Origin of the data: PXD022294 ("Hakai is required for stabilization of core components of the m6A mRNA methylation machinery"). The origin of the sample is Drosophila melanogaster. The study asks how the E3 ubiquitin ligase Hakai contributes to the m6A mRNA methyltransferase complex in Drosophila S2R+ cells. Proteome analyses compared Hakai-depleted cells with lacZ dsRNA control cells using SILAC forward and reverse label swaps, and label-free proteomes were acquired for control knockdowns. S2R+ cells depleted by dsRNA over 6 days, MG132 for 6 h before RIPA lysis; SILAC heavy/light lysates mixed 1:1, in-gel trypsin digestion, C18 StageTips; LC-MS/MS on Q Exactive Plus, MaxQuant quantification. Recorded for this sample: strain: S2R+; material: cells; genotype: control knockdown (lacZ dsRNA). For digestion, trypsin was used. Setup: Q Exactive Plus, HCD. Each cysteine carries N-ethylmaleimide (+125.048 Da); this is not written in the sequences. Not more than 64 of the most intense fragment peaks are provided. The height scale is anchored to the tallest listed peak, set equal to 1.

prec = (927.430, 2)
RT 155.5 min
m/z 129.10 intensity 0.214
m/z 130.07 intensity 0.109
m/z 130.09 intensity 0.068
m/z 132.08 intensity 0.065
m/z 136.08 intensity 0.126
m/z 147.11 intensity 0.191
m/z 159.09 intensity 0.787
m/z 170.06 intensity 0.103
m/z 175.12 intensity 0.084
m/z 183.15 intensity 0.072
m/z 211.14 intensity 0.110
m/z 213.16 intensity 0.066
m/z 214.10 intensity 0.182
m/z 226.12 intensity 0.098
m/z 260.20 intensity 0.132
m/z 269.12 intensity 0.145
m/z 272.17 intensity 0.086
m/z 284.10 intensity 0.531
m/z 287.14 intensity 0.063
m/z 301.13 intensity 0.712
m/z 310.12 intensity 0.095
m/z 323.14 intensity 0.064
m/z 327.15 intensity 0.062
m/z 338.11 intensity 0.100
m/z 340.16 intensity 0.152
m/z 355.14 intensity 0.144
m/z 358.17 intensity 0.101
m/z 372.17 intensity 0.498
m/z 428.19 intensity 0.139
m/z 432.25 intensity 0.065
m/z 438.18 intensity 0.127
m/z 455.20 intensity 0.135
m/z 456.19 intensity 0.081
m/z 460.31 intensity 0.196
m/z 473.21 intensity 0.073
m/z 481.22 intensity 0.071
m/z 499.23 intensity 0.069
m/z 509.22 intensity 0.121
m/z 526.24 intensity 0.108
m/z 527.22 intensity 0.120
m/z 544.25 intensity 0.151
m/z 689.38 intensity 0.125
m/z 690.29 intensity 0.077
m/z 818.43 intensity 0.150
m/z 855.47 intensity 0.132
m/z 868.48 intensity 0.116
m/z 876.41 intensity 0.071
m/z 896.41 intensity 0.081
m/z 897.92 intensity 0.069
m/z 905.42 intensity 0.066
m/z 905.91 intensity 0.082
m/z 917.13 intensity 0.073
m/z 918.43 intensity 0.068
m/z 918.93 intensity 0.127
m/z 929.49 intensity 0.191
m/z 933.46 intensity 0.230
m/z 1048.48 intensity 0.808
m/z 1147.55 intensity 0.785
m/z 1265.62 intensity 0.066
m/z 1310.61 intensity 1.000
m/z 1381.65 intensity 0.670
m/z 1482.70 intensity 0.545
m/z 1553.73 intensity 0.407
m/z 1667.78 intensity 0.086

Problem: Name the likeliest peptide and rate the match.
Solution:
* WNATAYVDDENDSLLK | 0.99

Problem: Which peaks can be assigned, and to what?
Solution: y1-H2O 129.10 | y1-NH3 130.09 | immonium Y 136.08 | y1 147.11 | immonium W 159.09 | y2 260.20 | int NAT-H2O 269.12 | b2-NH3 284.10 | int NAT 287.14 | b2 301.13 | b3-NH3 355.14 | int NATA 358.17 | b3 372.17 | b4-H2O 455.20 | b4-NH3 456.19 | y4 460.31 | b4 473.21 | b5-H2O 526.24 | b5-NH3 527.22 | b5 544.25 | y6 689.38 | b6-NH3 690.29 | y7 818.43 | precursor-H2O++ 918.43 | precursor-NH3++ 918.93 | y8 933.46 | y9 1048.48 | y10 1147.55 | y11 1310.61 | y12 1381.65 | y13 1482.70 | y14 1553.73 | y15 1667.78

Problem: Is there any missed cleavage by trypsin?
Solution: No, none.